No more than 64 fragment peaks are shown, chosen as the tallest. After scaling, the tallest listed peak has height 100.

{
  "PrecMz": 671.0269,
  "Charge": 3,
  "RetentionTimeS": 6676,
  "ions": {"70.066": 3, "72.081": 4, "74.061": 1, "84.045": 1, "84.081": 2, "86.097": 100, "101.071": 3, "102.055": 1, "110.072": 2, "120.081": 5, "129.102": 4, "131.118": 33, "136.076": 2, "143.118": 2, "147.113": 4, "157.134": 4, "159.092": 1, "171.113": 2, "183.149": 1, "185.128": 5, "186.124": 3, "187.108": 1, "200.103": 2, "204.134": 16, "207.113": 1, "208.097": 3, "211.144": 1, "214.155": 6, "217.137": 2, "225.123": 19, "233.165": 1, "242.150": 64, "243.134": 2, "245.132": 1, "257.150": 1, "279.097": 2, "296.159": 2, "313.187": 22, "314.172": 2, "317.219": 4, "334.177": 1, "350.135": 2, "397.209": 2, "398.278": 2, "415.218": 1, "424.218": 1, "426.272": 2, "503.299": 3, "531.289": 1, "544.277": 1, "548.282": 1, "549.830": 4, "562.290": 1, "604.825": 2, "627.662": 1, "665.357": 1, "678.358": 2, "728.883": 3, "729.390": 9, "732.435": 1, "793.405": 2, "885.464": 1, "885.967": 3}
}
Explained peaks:
immonium L/I: 86.097
b2: 242.150
b3: 313.187
b2-17: 225.123
y2: 204.134
y6: 729.390
a2: 214.155
internal AL: 185.128
immonium F: 120.081
y3: 317.219
y1: 147.113
y1-18: 129.102
internal AL-28: 157.134
immonium P: 70.066
y4: 503.299
y2-18: 186.124
immonium Q: 101.071
y12^2: 728.883
internal QA: 200.103
internal IG-28: 143.118
immonium H: 110.072
b4: 426.272
a4: 398.278
y11^2: 678.358
internal LE: 243.134
internal ALE: 314.172
y13^2: 793.405
y10^2: 604.825
internal IG: 171.113
immonium K-17: 84.081
b3-17: 296.159
immonium E: 102.055
y1^2: 74.061
y2-17: 187.108
immonium W: 159.092
y15^2: 885.464
p-17^3: 665.357
internal ALET: 415.218
immonium E-18: 84.045
y9^2: 548.282
Possible peptides:
- LQALETFLTQHPEWIGK (99%)
Elemental formula: C94H143N23O26
Calculated monoisotopic mass: 2010.0575 Da
Precursor mass error: +0.7 ppm
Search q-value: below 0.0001
Species: Cryptococcus neoformans
Neutral mass: 2010.059 Da
Order not shown by the fragments: L1-Q2, T9-H11, P12-E13

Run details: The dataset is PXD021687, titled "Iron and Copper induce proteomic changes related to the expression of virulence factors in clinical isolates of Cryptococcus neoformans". Sampled organism(s): Cryptococcus neoformans VNI. Recorded for this sample: strain: clinical isolate 2807 (VNI); material: cytoplasmic protein extract of yeast cells; medium: minimal medium. The proteins underwent trypsin digestion. Data acquired on Q Exactive HF.